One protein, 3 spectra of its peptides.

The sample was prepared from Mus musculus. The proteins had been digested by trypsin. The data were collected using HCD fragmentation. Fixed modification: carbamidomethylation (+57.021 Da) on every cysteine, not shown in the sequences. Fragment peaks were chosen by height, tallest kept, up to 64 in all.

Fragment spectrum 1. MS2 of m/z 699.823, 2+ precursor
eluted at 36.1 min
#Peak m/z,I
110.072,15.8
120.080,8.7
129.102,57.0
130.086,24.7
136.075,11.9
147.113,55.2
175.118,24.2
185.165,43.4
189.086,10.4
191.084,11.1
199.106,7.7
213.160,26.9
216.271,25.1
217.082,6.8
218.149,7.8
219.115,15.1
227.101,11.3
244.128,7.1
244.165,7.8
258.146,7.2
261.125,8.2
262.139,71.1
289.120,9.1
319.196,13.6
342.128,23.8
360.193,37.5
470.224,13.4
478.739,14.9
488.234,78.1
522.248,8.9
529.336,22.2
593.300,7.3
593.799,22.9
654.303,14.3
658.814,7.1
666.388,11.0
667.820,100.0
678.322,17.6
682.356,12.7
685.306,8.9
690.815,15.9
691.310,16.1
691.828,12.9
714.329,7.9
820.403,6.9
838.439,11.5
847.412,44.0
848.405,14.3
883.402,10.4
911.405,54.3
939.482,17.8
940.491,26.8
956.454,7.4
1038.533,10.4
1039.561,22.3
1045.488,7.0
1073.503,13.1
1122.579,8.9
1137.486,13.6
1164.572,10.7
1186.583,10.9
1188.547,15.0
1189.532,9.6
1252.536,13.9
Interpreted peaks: 147.11 y1 +K, 262.14 y2 +D, 488.23 y4 +PE, 714.33 y6 +PE, 522.25 b4, 685.31 b5 +Y, 911.41 b7 +PE, 1252.54 b10 +PED, 129.10 y1-H2O, 130.09 y1-NH3, 244.13 y2-H2O, 470.22 y4-H2O, 847.41 b7-CH4SO, 1073.50 b9-CH4SO, 191.08 a2, 667.82 prec-CH4SO^2+, 690.82 prec-H2O^2+, 691.31 prec-NH3^2+, 342.13 int PED, 120.08 Imm-F, 136.08 Imm-Y
Proposed sequence: M[+15.9949]AFRYPEPEDK
Chance of being right: 99%
Competing matches: nothing close
Apparently also in the isolation window: VIM[+15.9949]VTGDHPITAK/2 at m/z 699.38, with 213.16 b2, 218.15 y2, 319.20 y3, 360.19 b3, 529.34 y5, 666.39 y6, 838.44 y8, 939.48 y9

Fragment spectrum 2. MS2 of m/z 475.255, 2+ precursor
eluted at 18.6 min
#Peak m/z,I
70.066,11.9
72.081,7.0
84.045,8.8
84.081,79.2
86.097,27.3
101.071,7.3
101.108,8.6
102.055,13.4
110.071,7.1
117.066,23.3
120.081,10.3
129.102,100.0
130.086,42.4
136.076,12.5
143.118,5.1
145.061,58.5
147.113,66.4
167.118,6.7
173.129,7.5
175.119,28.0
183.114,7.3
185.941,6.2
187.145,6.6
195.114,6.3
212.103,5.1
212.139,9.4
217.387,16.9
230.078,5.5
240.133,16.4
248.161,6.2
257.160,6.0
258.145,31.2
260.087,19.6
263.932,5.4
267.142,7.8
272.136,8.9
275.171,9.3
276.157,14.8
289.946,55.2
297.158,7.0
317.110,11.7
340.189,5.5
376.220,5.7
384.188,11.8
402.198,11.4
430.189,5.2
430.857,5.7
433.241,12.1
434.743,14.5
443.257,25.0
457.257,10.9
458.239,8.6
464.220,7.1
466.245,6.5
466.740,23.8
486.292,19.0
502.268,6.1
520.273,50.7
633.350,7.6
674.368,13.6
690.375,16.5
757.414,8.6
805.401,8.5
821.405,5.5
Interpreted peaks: 147.11 y1 +K, 276.16 y2 +E, 486.29 y4 +PL, 674.37 y6 +TS, 821.41 y7 +M[+15.9949], 464.22 b4, 402.20 b7^2+ +PLE, 129.10 y1-H2O, 130.09 y1-NH3, 258.15 y2-H2O, 757.41 y7-CH4SO, 212.14 b2-CH4SO, 272.14 b5-H2O^2+, 101.11 a1, 443.26 prec-CH4SO^2+, 466.25 prec-H2O^2+, 466.74 prec-NH3^2+, 340.19 int PLE, 70.07 Imm-P, 84.05 Imm-E-H2O, 84.08 Imm-K-NH3, 86.10 Imm-L/I, 102.06 Imm-E
Proposed sequence: KM[+15.9949]TSPLEK
Chance of being right: 99%
Competing matches: nothing close

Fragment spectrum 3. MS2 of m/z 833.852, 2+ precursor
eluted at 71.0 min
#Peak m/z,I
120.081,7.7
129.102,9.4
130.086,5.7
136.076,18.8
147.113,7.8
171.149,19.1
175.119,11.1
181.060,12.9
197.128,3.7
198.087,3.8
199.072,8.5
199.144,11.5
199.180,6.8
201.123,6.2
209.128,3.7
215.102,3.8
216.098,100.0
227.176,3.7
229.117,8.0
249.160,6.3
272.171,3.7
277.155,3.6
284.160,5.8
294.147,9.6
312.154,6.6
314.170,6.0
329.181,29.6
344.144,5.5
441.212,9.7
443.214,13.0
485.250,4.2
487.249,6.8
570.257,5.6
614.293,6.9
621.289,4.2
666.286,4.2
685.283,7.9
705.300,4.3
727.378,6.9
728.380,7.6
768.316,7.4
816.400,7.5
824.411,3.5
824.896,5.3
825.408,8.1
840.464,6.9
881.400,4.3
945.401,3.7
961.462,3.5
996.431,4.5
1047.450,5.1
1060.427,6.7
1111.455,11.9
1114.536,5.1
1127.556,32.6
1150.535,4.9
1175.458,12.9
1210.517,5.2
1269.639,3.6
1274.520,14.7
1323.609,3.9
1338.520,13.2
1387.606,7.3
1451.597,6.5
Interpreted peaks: 147.11 y1 +K, 294.15 y2 +M[+15.9949], 441.21 y3 +F, 570.26 y4 +E, 685.28 y5 +D, 945.40 y7 +LM[+15.9949], 1060.43 y8 +D, 1175.46 y9 +D, 1338.52 y10 +Y, 1451.60 y11 +L, 216.10 b2 +SQ, 329.18 b3 +L, 129.10 y1-H2O, 130.09 y1-NH3, 621.29 y5-CH4SO, 768.32 y6-CH4SO, 881.40 y7-CH4SO, 996.43 y8-CH4SO, 1111.46 y9-CH4SO, 1274.52 y10-CH4SO, 1387.61 y11-CH4SO, 198.09 b2-H2O, 199.07 b2-NH3, 312.15 b3-NH3, 201.12 int DL-CO, 229.12 int DL, 249.16 int LY-CO, 277.16 int LY, 344.14 int DDL, 120.08 Imm-F, 136.08 Imm-Y
Proposed sequence: SQLYDDLM[+15.9949]DEFM[+15.9949]K
Chance of being right: 99%
Competing matches: nothing close
Apparently also in the isolation window: VVTNYNSAHDQNSNLLIEYFR/3 at m/z 833.07, with 175.12 y1, 199.14 b2, 485.25 y3, 614.29 y4, 727.38 y5, 840.46 y6

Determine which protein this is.
NAD-dependent malic enzyme, mitochondrial (Me2, Q99KE1).

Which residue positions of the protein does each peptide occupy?
KMTSPLEK (74-81), SQLYDDLMDEFMK (228-240), MAFRYPEPEDK (539-549).

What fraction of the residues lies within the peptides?
5% coverage, from 32 of 589 residues.